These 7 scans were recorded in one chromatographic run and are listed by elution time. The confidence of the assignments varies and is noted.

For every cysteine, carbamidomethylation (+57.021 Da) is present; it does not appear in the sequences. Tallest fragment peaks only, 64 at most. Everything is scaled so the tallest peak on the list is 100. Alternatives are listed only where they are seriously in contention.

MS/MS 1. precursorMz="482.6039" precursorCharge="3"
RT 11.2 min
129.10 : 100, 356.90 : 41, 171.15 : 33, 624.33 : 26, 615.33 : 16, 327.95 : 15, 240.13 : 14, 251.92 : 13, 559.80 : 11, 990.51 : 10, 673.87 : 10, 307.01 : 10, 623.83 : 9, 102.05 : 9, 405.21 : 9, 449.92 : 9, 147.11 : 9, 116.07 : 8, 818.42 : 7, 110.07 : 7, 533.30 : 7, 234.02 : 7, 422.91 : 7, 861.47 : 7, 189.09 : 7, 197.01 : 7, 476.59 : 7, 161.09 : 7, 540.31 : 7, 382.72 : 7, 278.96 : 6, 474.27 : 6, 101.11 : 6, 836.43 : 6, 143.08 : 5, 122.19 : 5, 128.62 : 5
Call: VVEKEAETERKK
Match confidence: 98%
Competing matches: none in contention
Calculated monoisotopic mass: 1444.7886 Da
Mass error: +0.9 ppm
Cleavages seen: 6 of 11
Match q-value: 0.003
Precursor neutral mass: 1444.790 Da
Fragment annotation: immonium K 101.11 | immonium E 102.05 | y1-H2O 129.10 | y1 147.11 | a2 171.15 | precursor-H2O^3 476.59 | y9^2 559.80 | y10-H2O^2 615.33 | y10^2 624.33 | y11^2 673.87 | y7 861.47 | y8 990.51

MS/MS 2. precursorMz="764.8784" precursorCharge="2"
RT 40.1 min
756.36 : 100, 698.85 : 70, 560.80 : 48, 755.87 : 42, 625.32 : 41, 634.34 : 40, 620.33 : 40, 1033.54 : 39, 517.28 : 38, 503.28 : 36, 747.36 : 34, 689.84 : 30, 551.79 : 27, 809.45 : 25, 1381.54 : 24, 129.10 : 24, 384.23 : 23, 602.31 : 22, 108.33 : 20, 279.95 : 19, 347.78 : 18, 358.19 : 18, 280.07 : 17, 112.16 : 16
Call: KFMFEEPSRETK
Match confidence: 45%
Competing matches: none in contention
Precursor neutral mass: 1527.742 Da
Fragment annotation: y1-H2O 129.10 | y5 620.33 | precursor-H2O^2 755.87 | precursor-NH3^2 756.36

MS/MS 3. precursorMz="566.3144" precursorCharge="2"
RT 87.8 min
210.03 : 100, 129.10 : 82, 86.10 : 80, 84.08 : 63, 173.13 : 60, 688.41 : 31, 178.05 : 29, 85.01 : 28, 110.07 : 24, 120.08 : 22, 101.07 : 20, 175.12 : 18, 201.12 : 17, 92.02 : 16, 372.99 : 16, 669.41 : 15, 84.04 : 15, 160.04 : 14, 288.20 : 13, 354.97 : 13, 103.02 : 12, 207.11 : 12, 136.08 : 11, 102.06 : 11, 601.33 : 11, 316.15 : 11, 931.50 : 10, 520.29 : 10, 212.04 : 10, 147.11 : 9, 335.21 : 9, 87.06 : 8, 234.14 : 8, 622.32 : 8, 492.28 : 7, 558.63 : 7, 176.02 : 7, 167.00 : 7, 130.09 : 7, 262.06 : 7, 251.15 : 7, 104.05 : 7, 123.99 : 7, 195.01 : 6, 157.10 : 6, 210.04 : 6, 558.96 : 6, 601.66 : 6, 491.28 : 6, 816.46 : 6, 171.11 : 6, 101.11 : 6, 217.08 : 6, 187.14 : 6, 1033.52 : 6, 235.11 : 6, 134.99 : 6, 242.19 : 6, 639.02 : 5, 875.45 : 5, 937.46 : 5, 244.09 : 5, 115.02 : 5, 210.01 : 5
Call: unknown
Precursor neutral mass: 1130.614 Da

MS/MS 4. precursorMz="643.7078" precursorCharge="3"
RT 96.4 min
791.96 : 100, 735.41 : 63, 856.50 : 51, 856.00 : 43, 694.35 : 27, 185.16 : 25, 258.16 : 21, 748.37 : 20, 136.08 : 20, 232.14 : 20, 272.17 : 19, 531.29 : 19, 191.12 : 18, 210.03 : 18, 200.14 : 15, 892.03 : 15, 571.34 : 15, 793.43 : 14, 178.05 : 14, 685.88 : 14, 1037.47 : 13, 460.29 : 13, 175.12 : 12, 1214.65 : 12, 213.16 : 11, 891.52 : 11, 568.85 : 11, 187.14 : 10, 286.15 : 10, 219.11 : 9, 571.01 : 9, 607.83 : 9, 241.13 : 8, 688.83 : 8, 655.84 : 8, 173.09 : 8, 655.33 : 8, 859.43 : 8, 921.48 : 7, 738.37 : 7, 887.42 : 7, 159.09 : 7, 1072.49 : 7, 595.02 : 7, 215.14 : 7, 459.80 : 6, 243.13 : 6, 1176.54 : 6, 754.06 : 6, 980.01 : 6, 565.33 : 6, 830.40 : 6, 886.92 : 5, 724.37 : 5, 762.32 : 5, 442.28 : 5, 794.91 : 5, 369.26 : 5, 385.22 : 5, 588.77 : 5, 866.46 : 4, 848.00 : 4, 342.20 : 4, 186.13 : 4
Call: none found
Precursor neutral mass: 1928.102 Da

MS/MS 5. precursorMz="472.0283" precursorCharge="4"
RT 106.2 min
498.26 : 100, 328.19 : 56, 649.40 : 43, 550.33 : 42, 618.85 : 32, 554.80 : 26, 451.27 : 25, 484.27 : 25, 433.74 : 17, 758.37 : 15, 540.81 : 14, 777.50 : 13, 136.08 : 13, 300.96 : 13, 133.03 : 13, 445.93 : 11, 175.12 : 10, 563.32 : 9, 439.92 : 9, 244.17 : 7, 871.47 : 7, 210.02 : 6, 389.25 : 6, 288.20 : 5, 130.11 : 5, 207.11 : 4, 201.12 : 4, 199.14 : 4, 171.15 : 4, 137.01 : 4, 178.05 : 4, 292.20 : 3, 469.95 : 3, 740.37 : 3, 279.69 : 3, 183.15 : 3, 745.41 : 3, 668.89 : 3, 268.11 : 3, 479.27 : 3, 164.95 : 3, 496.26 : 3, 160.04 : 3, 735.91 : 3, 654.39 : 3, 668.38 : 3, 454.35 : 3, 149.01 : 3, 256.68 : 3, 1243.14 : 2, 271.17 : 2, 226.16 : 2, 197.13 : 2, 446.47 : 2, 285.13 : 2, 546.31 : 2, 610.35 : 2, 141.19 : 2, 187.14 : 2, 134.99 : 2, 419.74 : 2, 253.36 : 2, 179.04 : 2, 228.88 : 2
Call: not identified
Precursor neutral mass: 1884.084 Da

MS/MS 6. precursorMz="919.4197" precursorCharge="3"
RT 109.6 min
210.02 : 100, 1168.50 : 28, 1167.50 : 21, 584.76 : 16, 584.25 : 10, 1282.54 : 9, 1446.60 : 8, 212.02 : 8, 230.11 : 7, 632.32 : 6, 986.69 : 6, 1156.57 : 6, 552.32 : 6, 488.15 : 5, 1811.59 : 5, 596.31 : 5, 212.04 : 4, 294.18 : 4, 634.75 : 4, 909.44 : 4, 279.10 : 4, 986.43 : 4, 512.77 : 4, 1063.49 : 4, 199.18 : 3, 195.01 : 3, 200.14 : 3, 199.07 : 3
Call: unknown
Precursor neutral mass: 2755.237 Da

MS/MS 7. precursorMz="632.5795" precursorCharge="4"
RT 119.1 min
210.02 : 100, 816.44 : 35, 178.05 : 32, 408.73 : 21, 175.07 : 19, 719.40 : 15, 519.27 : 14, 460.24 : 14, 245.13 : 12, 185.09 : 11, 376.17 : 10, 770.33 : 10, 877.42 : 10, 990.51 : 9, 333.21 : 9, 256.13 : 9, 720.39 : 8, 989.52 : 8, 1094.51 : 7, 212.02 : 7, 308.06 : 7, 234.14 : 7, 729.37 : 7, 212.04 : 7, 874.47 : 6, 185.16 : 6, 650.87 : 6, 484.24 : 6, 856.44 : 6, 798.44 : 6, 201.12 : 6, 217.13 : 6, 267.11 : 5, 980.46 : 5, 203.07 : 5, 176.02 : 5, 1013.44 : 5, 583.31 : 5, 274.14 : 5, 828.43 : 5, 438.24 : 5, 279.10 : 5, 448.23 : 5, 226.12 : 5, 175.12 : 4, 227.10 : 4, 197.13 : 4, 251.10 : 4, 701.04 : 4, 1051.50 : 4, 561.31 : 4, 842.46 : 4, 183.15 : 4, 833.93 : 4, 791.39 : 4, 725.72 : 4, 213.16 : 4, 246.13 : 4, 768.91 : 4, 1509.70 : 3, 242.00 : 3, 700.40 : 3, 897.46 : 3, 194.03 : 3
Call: not identified
Precursor neutral mass: 2526.289 Da

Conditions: The study covers Homo sapiens and Mus musculus. The protein sample was treated with trypsin for digestion. The instrument in this experiment was Q Exactive.